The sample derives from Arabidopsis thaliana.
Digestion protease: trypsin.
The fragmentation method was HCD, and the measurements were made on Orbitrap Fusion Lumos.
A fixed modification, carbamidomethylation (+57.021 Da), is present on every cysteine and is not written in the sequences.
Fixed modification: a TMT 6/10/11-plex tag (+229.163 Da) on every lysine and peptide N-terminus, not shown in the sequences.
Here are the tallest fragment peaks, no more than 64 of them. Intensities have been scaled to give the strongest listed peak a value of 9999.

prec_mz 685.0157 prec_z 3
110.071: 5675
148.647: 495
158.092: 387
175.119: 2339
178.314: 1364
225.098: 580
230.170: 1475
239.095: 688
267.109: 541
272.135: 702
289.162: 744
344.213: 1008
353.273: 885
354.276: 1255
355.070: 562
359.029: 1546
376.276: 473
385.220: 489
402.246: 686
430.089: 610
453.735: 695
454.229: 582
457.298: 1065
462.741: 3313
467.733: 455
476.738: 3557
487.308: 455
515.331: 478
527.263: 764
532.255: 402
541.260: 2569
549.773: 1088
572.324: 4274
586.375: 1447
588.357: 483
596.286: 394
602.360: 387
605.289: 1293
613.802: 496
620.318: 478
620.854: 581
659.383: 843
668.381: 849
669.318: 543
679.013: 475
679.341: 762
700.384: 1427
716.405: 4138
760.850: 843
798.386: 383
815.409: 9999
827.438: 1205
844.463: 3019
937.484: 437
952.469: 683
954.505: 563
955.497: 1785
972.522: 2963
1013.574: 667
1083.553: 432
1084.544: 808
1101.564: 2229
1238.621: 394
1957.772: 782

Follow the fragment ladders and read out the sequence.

A neutral mass of 2052.025 Da follows from the precursor at m/z 685.0157 with charge 3+.

y-ion series, C-terminus onward, starting at 19.018 (water plus a proton):
y1 175.119: +156.101 = R
y2 289.162: +114.043 = N
y3 402.246: +113.084 = L/I
y4 515.331: +113.085 = L/I
y5 602.360: +87.029 = S
y6 659.383: +57.023 = G
y7 716.405: +57.022 = G
y8 844.463: +128.058 = Q
y9 972.522: +128.059 = Q
y10 1101.564: +129.042 = E
y11 1238.621: +137.057 = H
Beyond the last y ion, up to the whole peptide (MH+): 814.41 = an unassigned stretch

The b series goes from the N-terminus, and its starting value is a proton (1.007):
b1 344.213: +343.206 = N with the terminal +229.16
b2 457.298: +113.085 = L/I
b3 572.324: +115.026 = D
b4 700.384: +128.060 = Q
b5 815.409: +115.025 = D
b6 952.469: +137.060 = H

The peptide assignment is NLDQDHEQQGGSILNR, for which the calculated mass is 2052.019 Da. These steps cannot tell L from I.

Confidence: very high, 99%
Peak identities: immonium H = 110.07, y1-NH3 = 158.09, y1 = 175.12, cleaved tag = 230.17, HE internal = 267.11, y2-NH3 = 272.14, y2 = 289.16, b1 = 344.21, y3-NH3 = 385.22, y3 = 402.25, b2 = 457.30, b6-H2O^2 = 467.73, b6^2 = 476.74, y4 = 515.33, b7-H2O^2 = 532.26, b7^2 = 541.26, b3 = 572.32, b8-H2O^2 = 596.29, y5 = 602.36, b8^2 = 605.29, y6 = 659.38, b9^2 = 669.32, parent-H2O^3 = 679.01, parent-NH3^3 = 679.34, b4 = 700.38, y7 = 716.41, b12-H2O^2 = 760.85, b5-NH3 = 798.39, b5 = 815.41, y8-NH3 = 827.44, y8 = 844.46, b6 = 952.47, y9-H2O = 954.51, y9-NH3 = 955.50, y9 = 972.52, y10-H2O = 1083.55, y10-NH3 = 1084.54, y10 = 1101.56, y11 = 1238.62